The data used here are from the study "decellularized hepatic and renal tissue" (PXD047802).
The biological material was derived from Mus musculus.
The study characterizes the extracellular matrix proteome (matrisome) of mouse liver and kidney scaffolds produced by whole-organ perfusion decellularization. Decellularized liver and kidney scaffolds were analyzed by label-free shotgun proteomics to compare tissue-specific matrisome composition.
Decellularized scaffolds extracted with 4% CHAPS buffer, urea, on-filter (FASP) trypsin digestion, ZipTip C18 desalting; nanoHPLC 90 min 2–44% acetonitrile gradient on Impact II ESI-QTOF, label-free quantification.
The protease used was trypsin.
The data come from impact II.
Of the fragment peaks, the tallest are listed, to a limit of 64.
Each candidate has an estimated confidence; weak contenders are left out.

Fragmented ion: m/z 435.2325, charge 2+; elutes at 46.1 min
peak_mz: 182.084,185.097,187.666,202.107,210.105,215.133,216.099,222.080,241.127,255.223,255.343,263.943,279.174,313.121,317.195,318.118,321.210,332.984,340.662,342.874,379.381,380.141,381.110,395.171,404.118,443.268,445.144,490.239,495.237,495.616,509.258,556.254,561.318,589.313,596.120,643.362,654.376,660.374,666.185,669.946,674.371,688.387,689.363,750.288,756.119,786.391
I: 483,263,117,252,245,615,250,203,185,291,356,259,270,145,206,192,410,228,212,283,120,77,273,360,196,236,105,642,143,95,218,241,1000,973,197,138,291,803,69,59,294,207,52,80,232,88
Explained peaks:
* 182.084 = y1 +Y
* 509.258 = y4 +EVV
* 490.239 = b4
* 589.313 = b5 +V
* 688.387 = b6 +V
* 561.318 = a5
Candidates, best first: {"RGFEVVY": "90%"}
PTMs: none
Elemental formula: C41H60N10O11
Share of listed intensity explained: 28%
Cleavages seen: 4 of 6
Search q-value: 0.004
Protein: Heat shock protein HSP 90-beta (Hsp90ab1, P11499)
Residues: 506-512
Measured neutral mass: 868.450 Da
Peptide ends: one end was not made by the enzyme